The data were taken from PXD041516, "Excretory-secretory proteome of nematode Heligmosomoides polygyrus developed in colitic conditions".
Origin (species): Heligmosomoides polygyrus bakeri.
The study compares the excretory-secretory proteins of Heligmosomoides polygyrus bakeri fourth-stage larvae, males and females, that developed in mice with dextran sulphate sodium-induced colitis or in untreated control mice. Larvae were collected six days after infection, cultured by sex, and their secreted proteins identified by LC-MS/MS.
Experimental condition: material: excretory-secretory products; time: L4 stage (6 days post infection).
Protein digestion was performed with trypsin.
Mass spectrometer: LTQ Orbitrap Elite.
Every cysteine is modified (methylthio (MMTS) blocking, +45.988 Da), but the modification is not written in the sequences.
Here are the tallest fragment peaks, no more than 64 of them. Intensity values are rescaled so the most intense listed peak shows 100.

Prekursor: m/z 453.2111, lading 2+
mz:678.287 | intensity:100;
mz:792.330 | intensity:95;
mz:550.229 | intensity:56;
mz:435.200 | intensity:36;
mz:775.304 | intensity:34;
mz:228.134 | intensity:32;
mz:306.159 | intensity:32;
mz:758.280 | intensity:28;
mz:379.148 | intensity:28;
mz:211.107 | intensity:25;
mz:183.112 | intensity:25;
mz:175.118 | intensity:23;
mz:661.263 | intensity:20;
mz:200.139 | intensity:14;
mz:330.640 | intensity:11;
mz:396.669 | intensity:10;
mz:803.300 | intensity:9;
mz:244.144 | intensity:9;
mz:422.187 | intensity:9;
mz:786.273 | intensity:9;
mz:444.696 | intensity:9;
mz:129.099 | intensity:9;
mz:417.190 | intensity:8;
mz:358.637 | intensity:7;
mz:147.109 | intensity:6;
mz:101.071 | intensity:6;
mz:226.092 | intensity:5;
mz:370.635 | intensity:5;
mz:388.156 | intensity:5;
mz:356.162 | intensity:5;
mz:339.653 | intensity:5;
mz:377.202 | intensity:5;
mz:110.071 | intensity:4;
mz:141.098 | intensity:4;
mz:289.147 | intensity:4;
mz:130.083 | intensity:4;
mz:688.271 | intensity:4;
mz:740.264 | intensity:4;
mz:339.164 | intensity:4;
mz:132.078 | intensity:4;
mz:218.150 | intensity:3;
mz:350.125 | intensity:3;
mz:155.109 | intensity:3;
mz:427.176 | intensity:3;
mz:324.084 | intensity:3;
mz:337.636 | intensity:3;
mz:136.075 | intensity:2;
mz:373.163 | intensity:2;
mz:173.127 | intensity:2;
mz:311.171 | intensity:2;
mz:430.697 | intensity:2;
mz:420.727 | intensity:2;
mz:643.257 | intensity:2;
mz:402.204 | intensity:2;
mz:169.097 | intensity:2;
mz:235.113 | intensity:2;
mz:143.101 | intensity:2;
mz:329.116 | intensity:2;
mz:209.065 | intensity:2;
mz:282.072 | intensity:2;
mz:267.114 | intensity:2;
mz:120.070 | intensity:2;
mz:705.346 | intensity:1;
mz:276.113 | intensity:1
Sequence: LNQDEMR
Probability correct: 99%
Also possible: nothing close
Modified residues: none | Formula: C35H60N12O14S | Error: +0.4 ppm | Matched intensity: 68% | Cleavages seen: 6 of 6 | Protein match: Reticulocalbin-3 (HPBE_LOCUS7240, A0A183FJM4) | Position in protein: 203-209 | Measured neutral mass: 904.408 Da
Assignments: 101.071 immonium Q, 175.118 y1, 200.139 a2, 211.107 b2-17, 228.134 b2, 306.159 y2, 330.640 y5-18^2, 339.164 b3-17, 388.156 y6-17^2, 396.669 y6^2, 417.190 y3-18, 435.200 y3, 444.696 prec-17^2, 550.229 y4, 661.263 y5-17, 678.287 y5, 775.304 y6-17, 792.330 y6